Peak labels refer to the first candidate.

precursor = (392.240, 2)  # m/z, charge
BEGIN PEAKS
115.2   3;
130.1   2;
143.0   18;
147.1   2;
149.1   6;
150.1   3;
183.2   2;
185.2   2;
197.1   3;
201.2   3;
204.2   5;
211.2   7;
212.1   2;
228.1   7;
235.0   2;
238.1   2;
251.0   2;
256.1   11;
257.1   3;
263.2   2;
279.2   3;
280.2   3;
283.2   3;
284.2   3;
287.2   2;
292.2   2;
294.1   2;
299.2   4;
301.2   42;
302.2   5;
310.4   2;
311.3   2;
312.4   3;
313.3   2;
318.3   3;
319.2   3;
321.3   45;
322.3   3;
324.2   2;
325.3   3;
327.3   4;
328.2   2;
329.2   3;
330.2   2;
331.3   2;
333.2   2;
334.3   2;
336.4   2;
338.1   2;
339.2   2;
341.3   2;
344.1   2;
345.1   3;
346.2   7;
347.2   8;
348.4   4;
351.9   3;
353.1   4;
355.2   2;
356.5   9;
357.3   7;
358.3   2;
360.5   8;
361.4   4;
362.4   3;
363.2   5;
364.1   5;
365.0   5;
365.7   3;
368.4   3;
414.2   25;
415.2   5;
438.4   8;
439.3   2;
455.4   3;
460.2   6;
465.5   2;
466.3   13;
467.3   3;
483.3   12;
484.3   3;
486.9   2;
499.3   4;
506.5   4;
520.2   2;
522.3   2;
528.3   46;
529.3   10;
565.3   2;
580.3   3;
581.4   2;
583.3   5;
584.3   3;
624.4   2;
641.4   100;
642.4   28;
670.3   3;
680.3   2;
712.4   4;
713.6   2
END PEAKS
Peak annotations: {"204.2": "y2", "301.2": "y3", "414.2": "y4", "528.3": "y5", "641.4": "y6", "321.3": "y6 2+", "712.4": "y7", "356.5": "y7 2+", "143.0": "b2", "256.1": "b3", "483.3": "b5", "580.3": "b6", "130.1": "y1-NH3", "283.2": "y3-H2O", "353.1": "b4-NH3", "466.3": "b5-NH3", "228.1": "a3", "415.2": "y4 isotope", "467.3": "b5-NH3 isotope", "484.3": "b5 isotope", "529.3": "y5 isotope", "642.4": "y6 isotope", "713.6": "y7 isotope"}
Proposed peptide: AALNLPGK
Estimated confidence: 0.99
Modified residues: none | Chemical formula: C35H62N10O10 | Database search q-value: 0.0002 | Taxon: Trypanosoma cruzi | Measured neutral mass: 782.465 Da | Residues the ladder does not order: G7-K8

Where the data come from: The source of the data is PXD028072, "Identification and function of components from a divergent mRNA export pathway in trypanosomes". This sample is of Trypanosoma cruzi Dm28c origin. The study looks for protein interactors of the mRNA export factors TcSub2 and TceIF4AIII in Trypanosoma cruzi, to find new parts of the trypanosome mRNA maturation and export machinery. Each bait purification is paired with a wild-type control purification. Experimental condition: strain: Dm28c; genotype: wild type. Proteins were subjected to digestion with trypsin. For these measurements the instrument was LTQ Orbitrap XL ETD. Low-resolution MS/MS; allow 0.5 m/z on fragment masses.